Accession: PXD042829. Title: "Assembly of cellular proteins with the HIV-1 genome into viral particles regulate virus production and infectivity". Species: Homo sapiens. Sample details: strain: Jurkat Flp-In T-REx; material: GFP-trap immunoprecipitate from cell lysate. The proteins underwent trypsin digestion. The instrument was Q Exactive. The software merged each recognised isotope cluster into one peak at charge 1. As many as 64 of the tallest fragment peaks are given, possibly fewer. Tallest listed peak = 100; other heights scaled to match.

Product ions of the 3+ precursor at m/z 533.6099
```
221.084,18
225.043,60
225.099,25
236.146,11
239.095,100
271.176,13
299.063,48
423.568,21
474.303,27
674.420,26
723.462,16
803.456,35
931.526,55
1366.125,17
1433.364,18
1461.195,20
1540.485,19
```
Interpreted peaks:
474.303: y4
674.420: y6
803.456: y7
931.526: y8
271.176: y2-17
Potential peptides: {"DSIQSHQESLSVLR": 0.90}
Formula: C66H111N21O25
Calculated monoisotopic mass: 1597.8060 Da
Bonds covered: 4 of 13
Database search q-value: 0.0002
From protein: Fanconi anemia group I protein (FANCI, Q9NVI1)
Species: Homo sapiens
Stretches of unproven order: D1-H6, S9-L10, S11-R14